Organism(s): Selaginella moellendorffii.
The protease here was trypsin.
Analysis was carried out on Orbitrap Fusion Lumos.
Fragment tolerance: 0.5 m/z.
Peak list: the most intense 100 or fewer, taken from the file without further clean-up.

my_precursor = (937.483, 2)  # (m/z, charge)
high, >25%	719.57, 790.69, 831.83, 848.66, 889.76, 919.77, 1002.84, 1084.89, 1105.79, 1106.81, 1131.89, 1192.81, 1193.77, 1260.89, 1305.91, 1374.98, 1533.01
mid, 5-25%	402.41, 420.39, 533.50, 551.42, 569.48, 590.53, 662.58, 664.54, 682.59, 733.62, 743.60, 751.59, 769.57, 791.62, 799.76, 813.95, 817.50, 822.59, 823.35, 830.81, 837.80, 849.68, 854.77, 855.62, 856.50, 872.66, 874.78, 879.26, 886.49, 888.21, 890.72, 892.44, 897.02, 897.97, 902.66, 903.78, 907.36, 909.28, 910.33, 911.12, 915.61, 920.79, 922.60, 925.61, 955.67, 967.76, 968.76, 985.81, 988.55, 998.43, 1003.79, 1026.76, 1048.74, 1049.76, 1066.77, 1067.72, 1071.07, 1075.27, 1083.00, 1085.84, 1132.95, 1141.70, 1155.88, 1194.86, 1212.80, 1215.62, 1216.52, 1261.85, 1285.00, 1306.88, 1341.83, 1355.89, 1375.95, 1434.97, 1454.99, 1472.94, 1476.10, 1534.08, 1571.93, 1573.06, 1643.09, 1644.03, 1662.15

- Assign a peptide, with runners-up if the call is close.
  1. VIEGTNEELVAEAVAMAK | 99%

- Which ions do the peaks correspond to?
  790.69 (y8); 831.83 (y16++); 889.76 (y9); 1131.89 (y11); 1002.84 (y10); 1084.89 (b10); 1533.01 (y15); 1374.98 (y13); 719.57 (y7); 1260.89 (y12); 872.66 (b8); 985.81 (b9 or y10-NH3); 590.53 (y6); 890.72 (y9 isotope); 1132.95 (y11 isotope); 791.62 (y8 isotope); 420.39 (y4); 1155.88 (b11); 1454.99 (b14); 888.21 (y17++); 1534.08 (y15 isotope); 1662.15 (y16); 1375.95 (y13 isotope); 968.76 (b9-NH3); 743.60 (b7); 1285.00 (b12); 1355.89 (b13); 1261.85 (y12 isotope); 967.76 (b9-H2O); 1066.77 (b10-H2O); 1085.84 (b10 isotope); 1003.79 (y10 isotope); 1476.10 (y14)

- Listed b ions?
  b7, b8, b10, b11, b12, b13 and b14.

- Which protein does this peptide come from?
  Probable enoyl-CoA hydratase, mitochondrial (SELMODRAFT_109806, D8S6B8), residues 236 to 253.

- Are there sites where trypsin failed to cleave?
  None present.